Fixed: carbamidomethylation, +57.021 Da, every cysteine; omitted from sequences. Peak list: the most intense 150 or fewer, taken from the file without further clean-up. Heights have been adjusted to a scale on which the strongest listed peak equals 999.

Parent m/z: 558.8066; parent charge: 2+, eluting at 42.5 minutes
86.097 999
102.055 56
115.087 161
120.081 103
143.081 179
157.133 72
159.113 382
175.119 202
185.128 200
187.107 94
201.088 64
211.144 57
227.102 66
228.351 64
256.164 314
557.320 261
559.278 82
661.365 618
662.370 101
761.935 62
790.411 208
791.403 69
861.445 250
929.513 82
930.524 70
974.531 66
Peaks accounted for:
y1 +R 175.12
y5 661.37
y6 +E 790.41
y7 +A 861.45
y8 +L 974.53
b2 +AA 143.08
b3 +L 256.16
a2 115.09
internal AL-28 157.13
internal AL 185.13
internal AE 201.09
internal EP 227.10
immonium L/I 86.10
immonium E 102.06
immonium F 120.08
y5 iso1 662.37
Proposed peptides:
1) AALAEPEFLR | very high, 99%
Molecular formula: C51H81N13O15 | Monoisotopic mass: 1115.5975 Da | Error: +1.0 ppm | Intensity explained: 75% | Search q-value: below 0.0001 | Neutral mass: 1115.599 Da

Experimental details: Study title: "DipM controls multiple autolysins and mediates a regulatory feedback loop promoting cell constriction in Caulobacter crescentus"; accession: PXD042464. Source organism: Caulobacter vibrioides. enzyme=trypsin. Instrument and fragmentation method: Q Exactive Plus, HCD.